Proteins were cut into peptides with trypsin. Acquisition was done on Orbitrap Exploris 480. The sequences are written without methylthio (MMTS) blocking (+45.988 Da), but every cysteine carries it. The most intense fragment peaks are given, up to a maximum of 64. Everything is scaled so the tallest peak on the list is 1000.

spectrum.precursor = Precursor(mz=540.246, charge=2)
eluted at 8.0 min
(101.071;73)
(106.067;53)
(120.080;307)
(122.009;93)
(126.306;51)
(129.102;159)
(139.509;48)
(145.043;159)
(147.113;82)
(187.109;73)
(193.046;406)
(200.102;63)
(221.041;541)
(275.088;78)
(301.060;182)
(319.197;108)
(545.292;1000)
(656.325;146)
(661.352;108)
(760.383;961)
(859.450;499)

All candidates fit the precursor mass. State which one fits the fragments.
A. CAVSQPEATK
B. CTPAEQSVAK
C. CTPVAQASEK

CAVSQPEATK, option A. Matched b and y ions per candidate: 6 for A, 2 for B and 1 for C.

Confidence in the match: confident
Peaks accounted for: 545.29: y5; 760.38: y7; 221.04: b2; 859.45: y8; 193.05: a2; 129.10: y1-H2O; 656.33: y6-NH3; 319.20: y3; 122.01: a1; 147.11: y1; 187.11: int. VS; 101.07: immonium Q